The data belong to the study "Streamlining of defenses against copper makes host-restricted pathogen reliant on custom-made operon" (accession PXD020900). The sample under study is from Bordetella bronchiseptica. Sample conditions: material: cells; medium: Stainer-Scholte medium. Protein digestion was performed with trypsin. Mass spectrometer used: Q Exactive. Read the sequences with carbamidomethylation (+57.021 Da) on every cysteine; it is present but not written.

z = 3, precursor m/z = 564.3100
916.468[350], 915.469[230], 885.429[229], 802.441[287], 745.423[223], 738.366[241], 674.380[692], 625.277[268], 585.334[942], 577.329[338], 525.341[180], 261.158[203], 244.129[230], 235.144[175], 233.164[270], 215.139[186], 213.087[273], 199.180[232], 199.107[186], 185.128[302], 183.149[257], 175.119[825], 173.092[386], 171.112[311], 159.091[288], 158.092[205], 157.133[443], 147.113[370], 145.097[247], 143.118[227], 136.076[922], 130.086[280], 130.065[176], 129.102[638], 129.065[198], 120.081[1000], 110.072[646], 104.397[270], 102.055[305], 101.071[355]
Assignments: 102.055 = immonium E | 110.072 = immonium H | 157.133 = a2 | 158.092 = y1-NH3 | 175.119 = y1 | 185.128 = b2 | 585.334 = y5
Putative peptide: LASSLHTLAPDPEALR
Assignment confidence: 0.60
Precursor neutral mass: 1689.908 Da